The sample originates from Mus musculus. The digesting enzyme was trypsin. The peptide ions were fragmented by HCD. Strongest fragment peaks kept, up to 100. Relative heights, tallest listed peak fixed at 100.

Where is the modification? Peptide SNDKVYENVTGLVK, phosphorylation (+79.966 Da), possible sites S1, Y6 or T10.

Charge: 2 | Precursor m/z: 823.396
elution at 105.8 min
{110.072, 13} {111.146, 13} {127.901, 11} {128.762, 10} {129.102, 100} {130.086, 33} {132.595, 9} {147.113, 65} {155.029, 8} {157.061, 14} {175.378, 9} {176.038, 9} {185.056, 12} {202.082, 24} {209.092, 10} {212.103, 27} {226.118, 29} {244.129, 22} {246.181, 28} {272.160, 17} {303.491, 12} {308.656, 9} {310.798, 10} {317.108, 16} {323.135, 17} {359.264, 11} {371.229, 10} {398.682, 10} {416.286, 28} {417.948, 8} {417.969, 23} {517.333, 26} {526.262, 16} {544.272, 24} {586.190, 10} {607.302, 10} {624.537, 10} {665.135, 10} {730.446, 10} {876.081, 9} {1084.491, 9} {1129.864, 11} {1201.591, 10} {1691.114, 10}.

The site is Y6: SNDKVY(+79.97)ENVTGLVK. When tested against y5 at 517.333 and y7 at 730.446, the placement at Y6 holds and the placement at T10 does not. Ion(s) b2 at 202.082, b3 at 317.108 and b5 at 544.272: match for Y6, no match for S1.

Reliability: 0.99
Assigned peaks:
147.113  y1
246.181  y2
359.264  y3
416.286  y4
517.333  y5
730.446  y7
1201.591  y10
202.082  b2
317.108  b3
544.272  b5
129.102  y1-H2O
130.086  y1-NH3
185.056  b2-NH3
526.262  b5-H2O
272.160  TGL internal
371.229  VTGL internal
586.190  VY(+79.97)EN internal